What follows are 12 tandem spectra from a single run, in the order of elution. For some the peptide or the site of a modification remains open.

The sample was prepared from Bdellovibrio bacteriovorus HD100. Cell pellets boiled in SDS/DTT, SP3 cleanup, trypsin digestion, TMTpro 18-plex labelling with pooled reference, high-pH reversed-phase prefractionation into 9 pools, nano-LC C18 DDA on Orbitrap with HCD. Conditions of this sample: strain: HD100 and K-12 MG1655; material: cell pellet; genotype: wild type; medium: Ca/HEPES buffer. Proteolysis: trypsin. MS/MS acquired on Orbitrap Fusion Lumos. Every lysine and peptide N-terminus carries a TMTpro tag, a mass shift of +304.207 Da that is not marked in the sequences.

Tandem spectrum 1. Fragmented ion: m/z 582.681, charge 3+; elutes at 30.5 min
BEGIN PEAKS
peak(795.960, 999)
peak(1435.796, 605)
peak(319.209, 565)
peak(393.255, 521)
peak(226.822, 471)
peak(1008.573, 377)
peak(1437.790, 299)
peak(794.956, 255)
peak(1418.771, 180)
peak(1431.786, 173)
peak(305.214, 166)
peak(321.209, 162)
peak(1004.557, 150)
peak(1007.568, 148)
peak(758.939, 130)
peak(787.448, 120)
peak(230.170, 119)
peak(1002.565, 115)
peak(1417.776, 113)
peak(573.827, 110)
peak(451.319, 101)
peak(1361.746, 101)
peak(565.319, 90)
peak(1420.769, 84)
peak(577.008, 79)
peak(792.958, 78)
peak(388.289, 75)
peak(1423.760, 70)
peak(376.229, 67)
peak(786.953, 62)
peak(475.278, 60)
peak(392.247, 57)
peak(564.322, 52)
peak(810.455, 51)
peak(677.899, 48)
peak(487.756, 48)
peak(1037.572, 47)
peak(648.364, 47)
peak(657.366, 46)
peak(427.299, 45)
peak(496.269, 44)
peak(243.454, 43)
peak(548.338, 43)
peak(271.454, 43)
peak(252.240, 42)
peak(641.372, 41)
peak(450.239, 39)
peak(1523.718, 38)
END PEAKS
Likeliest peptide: no confident match

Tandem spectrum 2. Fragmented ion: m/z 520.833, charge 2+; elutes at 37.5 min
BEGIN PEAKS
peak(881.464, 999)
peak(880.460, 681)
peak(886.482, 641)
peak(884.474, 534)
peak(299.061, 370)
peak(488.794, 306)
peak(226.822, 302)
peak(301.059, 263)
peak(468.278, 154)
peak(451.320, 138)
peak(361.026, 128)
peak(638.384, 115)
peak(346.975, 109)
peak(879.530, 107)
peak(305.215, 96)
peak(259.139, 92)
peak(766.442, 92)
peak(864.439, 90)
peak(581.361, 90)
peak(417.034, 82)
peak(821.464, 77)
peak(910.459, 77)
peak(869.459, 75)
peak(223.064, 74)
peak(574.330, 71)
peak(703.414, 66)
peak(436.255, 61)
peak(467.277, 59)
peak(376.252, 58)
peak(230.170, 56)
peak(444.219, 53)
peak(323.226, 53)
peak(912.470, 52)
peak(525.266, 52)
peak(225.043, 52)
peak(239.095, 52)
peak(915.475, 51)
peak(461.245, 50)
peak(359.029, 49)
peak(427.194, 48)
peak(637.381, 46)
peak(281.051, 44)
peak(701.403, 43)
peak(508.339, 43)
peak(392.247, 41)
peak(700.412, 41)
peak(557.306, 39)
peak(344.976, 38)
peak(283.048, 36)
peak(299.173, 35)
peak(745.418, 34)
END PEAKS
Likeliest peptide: not identified

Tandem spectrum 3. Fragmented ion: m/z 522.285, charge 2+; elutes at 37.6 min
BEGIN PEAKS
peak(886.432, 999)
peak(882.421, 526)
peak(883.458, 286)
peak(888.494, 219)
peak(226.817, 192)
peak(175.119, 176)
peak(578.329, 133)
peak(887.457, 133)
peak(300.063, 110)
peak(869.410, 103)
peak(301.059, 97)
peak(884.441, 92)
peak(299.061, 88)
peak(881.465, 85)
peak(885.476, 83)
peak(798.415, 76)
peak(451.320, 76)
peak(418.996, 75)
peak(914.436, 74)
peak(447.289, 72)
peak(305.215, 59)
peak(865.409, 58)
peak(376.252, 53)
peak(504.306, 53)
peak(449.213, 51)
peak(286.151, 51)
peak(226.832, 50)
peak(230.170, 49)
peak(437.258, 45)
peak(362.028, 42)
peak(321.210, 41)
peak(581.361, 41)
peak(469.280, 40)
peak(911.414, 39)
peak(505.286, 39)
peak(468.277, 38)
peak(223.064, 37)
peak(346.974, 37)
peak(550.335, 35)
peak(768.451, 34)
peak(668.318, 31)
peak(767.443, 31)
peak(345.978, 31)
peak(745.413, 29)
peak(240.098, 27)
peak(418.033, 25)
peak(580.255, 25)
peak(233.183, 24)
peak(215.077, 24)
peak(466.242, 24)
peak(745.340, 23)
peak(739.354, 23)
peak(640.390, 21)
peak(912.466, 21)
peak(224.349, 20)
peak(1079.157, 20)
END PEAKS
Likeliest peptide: AAMYGAR
Match confidence: 55%
Assignments:
y1	175.119
y3-NH3	286.151
cleaved tag	305.215
b1	376.252
b2	447.289
y4-NH3	449.213
y4	466.242
a3	550.335
b3	578.329
y5-NH3	580.255
y6	668.318
b5	798.415

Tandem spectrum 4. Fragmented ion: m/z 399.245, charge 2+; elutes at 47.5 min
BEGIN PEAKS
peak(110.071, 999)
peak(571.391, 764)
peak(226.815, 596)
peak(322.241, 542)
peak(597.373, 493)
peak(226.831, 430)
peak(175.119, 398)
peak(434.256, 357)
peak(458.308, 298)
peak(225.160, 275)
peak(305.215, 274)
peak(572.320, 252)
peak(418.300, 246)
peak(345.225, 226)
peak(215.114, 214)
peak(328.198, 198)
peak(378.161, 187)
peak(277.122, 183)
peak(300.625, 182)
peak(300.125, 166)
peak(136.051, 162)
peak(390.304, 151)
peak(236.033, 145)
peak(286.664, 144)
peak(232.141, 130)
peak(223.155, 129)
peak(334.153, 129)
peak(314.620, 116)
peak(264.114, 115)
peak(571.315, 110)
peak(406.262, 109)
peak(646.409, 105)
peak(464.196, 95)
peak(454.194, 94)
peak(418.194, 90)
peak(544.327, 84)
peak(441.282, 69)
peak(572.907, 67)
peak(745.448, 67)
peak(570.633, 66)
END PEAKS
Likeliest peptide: not identified

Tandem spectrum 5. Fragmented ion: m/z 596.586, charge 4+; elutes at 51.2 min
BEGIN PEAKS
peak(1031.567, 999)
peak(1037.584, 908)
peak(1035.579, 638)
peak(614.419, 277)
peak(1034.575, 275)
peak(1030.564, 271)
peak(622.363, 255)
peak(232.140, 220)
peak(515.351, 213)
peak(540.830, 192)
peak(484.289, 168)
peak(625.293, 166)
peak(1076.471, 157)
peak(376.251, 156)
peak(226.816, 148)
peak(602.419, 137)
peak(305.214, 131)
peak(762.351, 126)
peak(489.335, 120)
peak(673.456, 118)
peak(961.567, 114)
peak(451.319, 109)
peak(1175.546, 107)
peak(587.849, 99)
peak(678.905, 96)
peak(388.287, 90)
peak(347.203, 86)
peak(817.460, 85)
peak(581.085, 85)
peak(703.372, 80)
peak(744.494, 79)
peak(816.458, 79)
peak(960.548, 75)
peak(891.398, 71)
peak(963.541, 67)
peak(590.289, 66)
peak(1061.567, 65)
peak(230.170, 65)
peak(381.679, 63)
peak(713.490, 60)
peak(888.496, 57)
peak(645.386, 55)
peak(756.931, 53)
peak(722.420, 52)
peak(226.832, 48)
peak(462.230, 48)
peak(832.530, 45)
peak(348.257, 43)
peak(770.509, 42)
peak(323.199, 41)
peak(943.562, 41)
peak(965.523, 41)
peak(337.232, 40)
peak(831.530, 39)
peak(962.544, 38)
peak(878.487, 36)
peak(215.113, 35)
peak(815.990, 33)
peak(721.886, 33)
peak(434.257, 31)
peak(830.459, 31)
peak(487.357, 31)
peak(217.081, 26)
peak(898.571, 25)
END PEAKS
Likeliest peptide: none found
Part of the spectrum fits: ALIAASEGR, charge 2, m/z 596.35; its peaks: y2 232.140, b2 489.335, y6 590.289, b3 602.419, b4 673.456, y7 703.372, b5 744.494, y8 816.458, b6 831.530

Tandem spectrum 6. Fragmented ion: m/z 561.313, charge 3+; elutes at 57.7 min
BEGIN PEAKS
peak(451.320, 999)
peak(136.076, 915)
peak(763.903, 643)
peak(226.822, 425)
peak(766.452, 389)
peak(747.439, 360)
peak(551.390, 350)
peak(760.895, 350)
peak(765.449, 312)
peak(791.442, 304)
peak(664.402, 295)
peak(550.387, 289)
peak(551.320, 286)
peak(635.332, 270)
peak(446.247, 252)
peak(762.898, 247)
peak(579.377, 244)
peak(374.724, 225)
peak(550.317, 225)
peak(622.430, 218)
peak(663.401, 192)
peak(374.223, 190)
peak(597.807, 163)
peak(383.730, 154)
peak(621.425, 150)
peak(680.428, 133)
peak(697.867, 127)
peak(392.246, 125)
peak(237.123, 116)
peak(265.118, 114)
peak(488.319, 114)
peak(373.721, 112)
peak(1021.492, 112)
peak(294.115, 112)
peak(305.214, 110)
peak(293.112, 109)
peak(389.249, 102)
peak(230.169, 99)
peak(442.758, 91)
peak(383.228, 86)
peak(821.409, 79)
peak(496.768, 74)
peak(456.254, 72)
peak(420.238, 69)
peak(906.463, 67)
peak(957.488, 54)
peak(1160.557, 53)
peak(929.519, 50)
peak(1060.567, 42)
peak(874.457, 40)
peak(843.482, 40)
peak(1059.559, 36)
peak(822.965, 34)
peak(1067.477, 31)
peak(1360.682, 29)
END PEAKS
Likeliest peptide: none found

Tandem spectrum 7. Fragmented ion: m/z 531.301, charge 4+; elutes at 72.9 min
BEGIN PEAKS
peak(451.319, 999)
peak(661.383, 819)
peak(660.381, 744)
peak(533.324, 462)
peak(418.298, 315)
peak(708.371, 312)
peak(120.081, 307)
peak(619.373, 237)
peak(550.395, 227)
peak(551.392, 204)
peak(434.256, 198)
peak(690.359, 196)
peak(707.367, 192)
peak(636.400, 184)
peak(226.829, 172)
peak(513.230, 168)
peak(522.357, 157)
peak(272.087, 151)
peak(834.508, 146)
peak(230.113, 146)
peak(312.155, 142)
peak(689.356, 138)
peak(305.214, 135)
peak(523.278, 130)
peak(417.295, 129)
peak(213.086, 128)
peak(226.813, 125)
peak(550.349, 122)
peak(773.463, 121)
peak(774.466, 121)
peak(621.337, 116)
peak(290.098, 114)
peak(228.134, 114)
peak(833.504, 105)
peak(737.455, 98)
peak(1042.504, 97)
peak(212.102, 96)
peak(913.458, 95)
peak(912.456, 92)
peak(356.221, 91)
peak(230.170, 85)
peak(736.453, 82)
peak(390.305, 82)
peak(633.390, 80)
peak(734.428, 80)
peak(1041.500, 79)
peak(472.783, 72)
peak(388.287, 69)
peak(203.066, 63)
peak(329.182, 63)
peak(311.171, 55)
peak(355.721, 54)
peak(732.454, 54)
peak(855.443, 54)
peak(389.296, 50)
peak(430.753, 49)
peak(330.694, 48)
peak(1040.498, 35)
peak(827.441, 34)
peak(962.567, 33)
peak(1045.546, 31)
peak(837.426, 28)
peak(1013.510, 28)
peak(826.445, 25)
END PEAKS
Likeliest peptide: unassigned

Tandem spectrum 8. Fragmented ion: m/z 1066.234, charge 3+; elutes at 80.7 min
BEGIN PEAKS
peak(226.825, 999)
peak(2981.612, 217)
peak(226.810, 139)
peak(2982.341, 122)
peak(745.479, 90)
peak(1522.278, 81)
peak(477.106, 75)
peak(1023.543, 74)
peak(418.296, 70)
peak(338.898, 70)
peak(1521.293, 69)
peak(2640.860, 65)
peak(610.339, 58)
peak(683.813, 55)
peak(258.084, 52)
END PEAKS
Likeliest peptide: unidentified

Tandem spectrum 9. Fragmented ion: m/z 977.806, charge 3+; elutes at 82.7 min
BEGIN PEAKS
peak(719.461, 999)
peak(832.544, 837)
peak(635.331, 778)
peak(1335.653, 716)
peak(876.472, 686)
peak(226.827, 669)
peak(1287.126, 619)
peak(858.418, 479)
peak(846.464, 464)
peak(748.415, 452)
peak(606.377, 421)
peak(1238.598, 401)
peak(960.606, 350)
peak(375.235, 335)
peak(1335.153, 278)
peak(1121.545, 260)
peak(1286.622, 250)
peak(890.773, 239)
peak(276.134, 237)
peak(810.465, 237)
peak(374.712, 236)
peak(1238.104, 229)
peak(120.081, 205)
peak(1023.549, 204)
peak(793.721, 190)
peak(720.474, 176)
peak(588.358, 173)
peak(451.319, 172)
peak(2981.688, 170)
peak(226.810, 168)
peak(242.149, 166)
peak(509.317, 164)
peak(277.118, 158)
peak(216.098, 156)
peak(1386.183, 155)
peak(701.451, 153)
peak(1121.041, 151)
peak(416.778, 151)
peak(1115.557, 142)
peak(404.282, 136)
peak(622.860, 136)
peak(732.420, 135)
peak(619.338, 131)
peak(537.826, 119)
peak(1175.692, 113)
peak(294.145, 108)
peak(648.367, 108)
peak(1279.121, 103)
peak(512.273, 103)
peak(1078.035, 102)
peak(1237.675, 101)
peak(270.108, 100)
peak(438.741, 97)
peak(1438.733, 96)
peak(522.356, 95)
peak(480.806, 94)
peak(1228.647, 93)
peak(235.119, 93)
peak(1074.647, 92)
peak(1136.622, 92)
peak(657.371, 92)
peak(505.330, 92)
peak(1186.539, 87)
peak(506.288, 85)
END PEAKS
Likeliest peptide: no reliable match
Part of the spectrum fits: NSEIQFLTPPPHSYYEMIPERVPGVTEDISR, charge 4, m/z 977.25; its peaks: y3 375.235, b2 506.288, b3 635.331, b4 748.415, b5 876.472, b6 1023.549, b7 1136.622, b8 1237.675

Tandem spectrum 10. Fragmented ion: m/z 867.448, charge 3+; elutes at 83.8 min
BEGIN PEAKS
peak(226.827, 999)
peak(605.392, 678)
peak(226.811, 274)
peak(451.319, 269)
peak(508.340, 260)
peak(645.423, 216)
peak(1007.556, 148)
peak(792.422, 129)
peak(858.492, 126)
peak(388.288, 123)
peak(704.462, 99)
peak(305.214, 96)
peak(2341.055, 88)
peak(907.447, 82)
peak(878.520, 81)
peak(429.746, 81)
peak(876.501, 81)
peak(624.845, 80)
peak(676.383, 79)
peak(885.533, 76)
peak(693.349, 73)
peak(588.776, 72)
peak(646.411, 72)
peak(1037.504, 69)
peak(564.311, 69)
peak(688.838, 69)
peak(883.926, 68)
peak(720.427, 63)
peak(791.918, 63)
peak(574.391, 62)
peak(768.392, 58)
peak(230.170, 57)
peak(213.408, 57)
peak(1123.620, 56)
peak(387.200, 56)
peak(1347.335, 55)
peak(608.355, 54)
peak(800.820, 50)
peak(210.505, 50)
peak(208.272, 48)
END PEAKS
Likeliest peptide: no reliable match

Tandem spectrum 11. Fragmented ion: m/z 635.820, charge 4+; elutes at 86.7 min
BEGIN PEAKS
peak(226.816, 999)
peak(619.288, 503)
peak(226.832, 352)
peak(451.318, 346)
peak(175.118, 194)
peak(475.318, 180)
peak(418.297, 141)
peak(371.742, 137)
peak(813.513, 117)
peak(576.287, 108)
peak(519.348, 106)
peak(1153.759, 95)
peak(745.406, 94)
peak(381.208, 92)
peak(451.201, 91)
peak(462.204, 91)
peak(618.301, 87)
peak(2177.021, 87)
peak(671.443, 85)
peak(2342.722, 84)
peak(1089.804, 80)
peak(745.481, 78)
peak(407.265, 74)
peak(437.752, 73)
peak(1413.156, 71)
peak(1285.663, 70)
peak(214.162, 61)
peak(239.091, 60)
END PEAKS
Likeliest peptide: unidentified

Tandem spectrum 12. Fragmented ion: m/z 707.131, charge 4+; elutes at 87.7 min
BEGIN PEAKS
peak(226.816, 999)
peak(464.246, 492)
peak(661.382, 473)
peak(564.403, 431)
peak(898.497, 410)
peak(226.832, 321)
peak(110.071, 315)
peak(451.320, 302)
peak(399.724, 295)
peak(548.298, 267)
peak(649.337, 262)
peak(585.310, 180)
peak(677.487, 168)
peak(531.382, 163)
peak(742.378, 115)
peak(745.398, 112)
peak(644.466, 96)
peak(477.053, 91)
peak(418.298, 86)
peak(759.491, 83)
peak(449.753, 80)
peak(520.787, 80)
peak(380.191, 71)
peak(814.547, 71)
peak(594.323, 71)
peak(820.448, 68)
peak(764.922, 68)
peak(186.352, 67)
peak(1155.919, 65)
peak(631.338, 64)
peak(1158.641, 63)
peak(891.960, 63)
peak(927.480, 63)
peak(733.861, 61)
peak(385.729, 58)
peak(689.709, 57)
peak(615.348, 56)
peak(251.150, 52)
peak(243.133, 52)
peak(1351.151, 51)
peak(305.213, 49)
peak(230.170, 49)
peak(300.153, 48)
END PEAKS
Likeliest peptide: GADLHELEQWLADNDHIIK
Match confidence: 99%
Backbone bonds with an ion: 15 of 18
Protein's organism: Bdellovibrio bacteriovorus
Assignments:
imm. H	110.071
internal EL	243.133
internal LH	251.150
internal ADL	300.153
cleaved tag	305.213
internal LHE	380.191
b5^2	399.724
y1	451.320
b6^2	464.246
b7^2	520.787
b3	548.298
y2	564.403
b8^2	585.310
y8^2	615.348
b9^2	649.337
b4	661.382
y3	677.487
b10-NH3^2	733.861
b10^2	742.378
y10^2	764.922
y4	814.547
y11-NH3^2	820.448
b13^2	891.960
b6	927.480
y7	1158.641